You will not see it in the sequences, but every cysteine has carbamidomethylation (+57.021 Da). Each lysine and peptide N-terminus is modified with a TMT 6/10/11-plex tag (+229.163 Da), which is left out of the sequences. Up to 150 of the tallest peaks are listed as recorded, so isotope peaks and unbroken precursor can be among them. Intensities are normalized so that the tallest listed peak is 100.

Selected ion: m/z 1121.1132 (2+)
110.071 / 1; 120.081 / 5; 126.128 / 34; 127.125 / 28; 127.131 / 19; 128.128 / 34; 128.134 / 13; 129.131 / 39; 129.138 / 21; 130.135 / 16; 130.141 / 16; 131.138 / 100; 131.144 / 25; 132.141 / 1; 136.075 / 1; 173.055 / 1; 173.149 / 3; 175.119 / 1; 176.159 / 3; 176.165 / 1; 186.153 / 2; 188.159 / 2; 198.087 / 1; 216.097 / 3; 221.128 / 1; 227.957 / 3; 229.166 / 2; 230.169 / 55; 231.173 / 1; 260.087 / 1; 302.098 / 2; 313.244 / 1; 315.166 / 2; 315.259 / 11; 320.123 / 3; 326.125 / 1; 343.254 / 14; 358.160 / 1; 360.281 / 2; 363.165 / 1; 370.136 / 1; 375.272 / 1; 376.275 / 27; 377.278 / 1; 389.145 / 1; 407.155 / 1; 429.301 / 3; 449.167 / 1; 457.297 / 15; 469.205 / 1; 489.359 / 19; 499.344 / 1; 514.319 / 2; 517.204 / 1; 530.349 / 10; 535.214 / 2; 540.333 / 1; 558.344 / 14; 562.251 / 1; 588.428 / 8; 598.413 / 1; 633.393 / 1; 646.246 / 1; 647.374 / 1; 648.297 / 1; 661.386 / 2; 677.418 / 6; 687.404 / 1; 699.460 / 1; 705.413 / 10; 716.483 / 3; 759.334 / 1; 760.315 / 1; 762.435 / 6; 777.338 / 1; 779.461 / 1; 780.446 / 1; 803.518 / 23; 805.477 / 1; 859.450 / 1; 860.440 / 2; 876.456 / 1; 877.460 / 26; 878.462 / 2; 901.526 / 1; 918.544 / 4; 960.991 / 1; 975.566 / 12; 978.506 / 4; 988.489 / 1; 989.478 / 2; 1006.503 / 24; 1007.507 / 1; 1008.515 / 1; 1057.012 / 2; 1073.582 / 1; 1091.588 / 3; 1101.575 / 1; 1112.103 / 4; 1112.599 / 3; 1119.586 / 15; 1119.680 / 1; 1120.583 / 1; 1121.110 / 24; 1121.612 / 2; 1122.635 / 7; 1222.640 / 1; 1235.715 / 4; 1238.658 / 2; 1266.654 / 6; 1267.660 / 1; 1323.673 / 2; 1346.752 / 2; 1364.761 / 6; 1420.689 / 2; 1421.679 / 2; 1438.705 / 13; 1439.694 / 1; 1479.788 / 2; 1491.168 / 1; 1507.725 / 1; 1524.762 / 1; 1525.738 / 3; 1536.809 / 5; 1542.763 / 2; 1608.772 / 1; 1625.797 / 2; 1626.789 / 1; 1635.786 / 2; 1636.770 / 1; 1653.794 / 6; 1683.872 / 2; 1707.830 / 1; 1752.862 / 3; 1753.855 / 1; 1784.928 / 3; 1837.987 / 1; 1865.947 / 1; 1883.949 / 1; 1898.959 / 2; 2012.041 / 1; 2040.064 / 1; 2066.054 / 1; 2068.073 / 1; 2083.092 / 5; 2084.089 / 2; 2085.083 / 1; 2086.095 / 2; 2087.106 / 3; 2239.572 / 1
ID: LNTFGDELFGDSQVLK (99%)
Mods: only the fixed ones; Formula: C96[13C]8H163N21[15N]2O31; Theoretical neutral mass: 2240.2094 Da; Precursor error: +1.1 ppm; Share of listed intensity explained: 88%; Cleavages seen: 14 of 15; Protein's organism: Drosophila melanogaster; Neutral mass: 2240.212 Da
Ion assignments: tag reporter at 131.14 | cleaved tag at 230.17 | tag reporter at 129.13 | tag reporter at 126.13 | tag reporter at 128.13 | tag reporter at 127.13 | y1 at 376.28 | b6 at 877.46 | tag reporter at 131.14 | precursor^2+ at 1121.11 | b7 at 1006.50 | y5 at 803.52 | tag reporter at 129.14 | y2 at 489.36 | tag reporter at 127.13 | tag reporter at 130.14 | tag reporter at 130.14 | b2 at 457.30 | b3 at 558.34 | b1 at 343.25 | b11 at 1438.71 | tag reporter at 128.13 | y7 at 975.57 | a1 at 315.26 | b4 at 705.41 | a3 at 530.35 | y3 at 588.43 | b9 at 1266.65 | b13 at 1653.79 | y10 at 1364.76 | a4 at 677.42 | b5 at 762.44 | Imm-F at 120.08 | y12 at 1536.81 | y9 at 1235.72 | a7 at 978.51 | y6 at 918.54 | precursor-H2O^2+ at 1112.10 | precursor-H2O^2+ M+1 at 1112.60 | b12 at 1525.74 | b14 at 1752.86 | y4 at 716.48 | int(FGD) at 320.12 | int(NT) at 216.10 | a2 at 429.30 | y14 at 1784.93 | y13 at 1683.87 | y15 at 1898.96 | precursor^2+ M+1 at 1121.61 | a13 at 1625.80 | a9 at 1238.66 | b6 M+1 at 878.46 | b10 at 1323.67 | b7-NH3 at 989.48 | b13-H2O at 1635.79 | int(SQV) at 315.17 | int(GDE) at 302.10 | b11-H2O at 1420.69 | y10-H2O at 1346.75 | y11 at 1479.79 | b6-NH3 at 860.44 | b15 at 1865.95 | b4-H2O at 687.40 | int(GD) at 173.06 | b12-H2O at 1507.73 | b9 M+1 at 1267.66 | cleaved tag M+1 at 231.17 | y4-NH3 at 699.46 | int(NT-H2O) at 198.09 | tag reporter M+1 at 132.14 | y1 M+1 at 377.28 | b3-H2O at 540.33 | int(FGDE) at 449.17 | b6-H2O at 859.45 | b7 M+1 at 1007.51 | int(NTF) at 363.17 | b8-H2O at 1101.58 | int(GDS) at 260.09 | b14 M+1 at 1753.86 | a13 M+1 at 1626.79 | int(DEL) at 358.16 | b7-H2O at 988.49 | y6-NH3 at 901.53 | int(FGDS) at 407.16 | b7 M+2 at 1008.52

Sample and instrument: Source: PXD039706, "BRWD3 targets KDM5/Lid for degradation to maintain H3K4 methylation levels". Biological source: Drosophila melanogaster. Sample details: material: embryos; time: 18-24 h after egg laying; extract: anti-HA immunoprecipitation; mixed conditions: BRWD3-HA IP and Oregon-R control IP, 3 replicates each. Digestion was done with trypsin. Note that the data were acquired on Orbitrap Fusion with HCD fragmentation.